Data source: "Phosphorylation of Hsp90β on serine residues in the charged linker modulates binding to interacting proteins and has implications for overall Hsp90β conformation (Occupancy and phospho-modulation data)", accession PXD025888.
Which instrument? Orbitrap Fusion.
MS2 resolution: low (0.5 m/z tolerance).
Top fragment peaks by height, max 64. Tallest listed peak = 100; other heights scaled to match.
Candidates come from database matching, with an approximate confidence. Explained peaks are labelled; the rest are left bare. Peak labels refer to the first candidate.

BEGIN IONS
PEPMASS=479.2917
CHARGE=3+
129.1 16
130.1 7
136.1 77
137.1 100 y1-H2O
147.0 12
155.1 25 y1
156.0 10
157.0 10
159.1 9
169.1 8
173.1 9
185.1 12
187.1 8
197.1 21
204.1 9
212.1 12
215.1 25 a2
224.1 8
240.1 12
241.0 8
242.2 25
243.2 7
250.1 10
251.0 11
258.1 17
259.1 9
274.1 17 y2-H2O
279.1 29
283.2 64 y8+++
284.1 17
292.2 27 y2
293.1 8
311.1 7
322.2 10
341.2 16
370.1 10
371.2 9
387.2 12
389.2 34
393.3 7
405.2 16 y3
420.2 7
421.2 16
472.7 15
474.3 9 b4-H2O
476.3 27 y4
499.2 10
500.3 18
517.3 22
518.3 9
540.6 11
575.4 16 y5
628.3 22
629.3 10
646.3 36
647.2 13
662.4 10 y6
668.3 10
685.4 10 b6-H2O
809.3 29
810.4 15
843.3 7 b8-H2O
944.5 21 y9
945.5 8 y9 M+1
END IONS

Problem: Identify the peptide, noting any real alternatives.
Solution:
1) ELLK[Label:13C(6)15N(2)]PNASVALHK[Label:13C(6)15N(2)] [very strong, 99%]

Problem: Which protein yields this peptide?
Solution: 26S proteasome regulatory subunit 6B (PSMC4, P43686), residues 122 to 134.

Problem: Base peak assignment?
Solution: At m/z 137.1: y1-H2O, corresponding to the last residue (K), charge 1+ after loss of water.